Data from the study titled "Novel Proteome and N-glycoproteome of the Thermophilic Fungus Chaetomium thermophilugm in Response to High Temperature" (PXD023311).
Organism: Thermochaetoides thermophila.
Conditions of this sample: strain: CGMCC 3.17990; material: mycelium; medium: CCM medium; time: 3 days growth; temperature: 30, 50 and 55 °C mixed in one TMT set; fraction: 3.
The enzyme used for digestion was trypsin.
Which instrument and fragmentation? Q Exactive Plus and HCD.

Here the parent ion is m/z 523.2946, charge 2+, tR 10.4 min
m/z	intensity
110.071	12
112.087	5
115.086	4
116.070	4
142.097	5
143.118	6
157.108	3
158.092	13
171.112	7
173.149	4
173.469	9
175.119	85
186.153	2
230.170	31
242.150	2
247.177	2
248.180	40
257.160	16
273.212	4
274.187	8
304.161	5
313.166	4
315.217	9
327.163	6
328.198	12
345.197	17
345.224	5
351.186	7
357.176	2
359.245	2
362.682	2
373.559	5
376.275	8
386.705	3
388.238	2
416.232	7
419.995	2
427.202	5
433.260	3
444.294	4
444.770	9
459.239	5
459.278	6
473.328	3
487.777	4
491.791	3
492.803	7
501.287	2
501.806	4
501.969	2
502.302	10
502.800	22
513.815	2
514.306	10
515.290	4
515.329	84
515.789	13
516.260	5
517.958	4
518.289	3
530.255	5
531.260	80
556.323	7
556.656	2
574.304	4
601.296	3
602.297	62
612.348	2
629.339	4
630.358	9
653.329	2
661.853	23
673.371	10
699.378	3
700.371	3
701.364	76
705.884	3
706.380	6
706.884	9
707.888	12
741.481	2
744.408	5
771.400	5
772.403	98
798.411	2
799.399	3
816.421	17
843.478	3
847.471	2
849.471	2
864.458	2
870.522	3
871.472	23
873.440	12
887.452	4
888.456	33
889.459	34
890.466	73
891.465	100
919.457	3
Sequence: [TMT6plex]-DADAVAVR
Confidence: 99%
Also possible: none
Formula: C41[13C]4H77N12[15N]O15 | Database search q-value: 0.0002 | From protein: Gag1-like clamp domain-containing protein (CTHT_0004930, G0RY03) | Precursor neutral mass: 1044.575 Da | Residues whose order the peaks leave open: none
Identified fragments: 112.087 (imm R-NH3); 143.118 (int. AV-CO); 157.108 (y1-H2O); 158.092 (y1-NH3); 171.112 (int. AV); 175.119 (y1); 230.170 (whole tag); 242.150 (int. AVA); 257.160 (y2-NH3); 274.187 (y2); 328.198 (y3-NH3); 345.197 (b1); 345.224 (y3); 357.176 (int. ADAV); 388.238 (a2); 416.232 (b2); 444.294 (y4); 515.329 (y5); 531.260 (b3); 574.304 (a4); 602.297 (b4); 612.348 (y6-H2O); 630.358 (y6); 673.371 (a5); 701.364 (b5); 744.408 (a6); 772.403 (b6); 843.478 (a7); 871.472 (b7)